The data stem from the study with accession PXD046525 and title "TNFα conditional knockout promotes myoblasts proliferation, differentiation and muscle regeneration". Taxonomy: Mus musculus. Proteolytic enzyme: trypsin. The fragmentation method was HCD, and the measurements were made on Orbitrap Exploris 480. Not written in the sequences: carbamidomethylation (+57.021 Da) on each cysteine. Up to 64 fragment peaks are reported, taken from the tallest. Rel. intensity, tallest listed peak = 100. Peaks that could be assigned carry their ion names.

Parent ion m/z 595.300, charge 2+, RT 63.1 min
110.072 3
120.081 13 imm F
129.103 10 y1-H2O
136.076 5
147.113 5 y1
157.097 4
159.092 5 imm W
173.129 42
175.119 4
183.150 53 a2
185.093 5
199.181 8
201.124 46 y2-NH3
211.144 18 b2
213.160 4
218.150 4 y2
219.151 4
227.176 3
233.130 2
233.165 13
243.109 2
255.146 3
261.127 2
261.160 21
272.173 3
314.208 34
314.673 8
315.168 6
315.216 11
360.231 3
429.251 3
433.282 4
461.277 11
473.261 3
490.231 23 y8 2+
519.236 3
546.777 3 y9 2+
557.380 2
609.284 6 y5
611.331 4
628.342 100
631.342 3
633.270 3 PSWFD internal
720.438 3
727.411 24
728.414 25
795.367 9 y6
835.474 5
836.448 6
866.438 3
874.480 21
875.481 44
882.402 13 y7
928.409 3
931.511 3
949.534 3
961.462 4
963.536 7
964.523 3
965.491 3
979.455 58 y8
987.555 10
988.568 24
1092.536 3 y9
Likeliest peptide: PLPSWFDEAK 0.99
Mods: none
Formula: C57H80N12O16
Calculated mass: 1188.5815 Da
Bonds covered: 7 of 9
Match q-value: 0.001
Observed mass: 1188.585 Da